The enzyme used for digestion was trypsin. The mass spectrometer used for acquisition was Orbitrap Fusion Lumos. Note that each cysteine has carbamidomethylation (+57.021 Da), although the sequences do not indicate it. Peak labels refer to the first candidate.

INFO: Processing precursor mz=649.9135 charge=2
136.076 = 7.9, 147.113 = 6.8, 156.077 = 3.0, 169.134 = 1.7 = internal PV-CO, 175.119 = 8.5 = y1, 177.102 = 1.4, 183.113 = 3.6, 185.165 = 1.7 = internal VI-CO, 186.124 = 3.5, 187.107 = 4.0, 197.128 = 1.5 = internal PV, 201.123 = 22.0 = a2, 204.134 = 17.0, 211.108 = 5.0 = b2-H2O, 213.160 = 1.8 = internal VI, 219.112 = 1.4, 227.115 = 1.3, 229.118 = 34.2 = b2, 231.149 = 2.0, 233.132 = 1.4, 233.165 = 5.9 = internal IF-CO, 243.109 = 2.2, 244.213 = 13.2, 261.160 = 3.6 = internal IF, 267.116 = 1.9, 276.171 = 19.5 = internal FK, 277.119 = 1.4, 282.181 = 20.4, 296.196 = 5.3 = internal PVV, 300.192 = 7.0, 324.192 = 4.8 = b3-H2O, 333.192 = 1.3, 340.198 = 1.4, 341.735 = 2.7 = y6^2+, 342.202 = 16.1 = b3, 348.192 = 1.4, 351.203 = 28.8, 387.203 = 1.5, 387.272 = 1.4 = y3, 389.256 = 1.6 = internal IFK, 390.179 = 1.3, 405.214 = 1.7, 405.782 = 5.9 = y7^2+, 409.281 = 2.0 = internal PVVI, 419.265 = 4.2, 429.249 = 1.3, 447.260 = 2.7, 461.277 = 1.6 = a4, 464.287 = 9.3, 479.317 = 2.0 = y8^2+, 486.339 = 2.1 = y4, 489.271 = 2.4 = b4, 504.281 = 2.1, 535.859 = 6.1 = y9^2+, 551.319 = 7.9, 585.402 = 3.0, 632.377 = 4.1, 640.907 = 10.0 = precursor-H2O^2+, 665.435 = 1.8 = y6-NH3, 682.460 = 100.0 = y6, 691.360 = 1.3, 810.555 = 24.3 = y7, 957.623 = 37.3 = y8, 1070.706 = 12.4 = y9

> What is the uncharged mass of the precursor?
Computed: 1297.812 Da. Method: (m/z − 1.00728) × 2.

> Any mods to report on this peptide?
No modification to report.

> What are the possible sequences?
EVIFKPVVIVR (confidence 99%)

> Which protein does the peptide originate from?
Actin-related protein 2/3 complex subunit 4 (EHI_030820, C4LSV0), residues 45 to 55.

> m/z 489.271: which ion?
The signal at m/z 489.271 corresponds to b4, namely the first 4 residues (EVIF), charge 1+.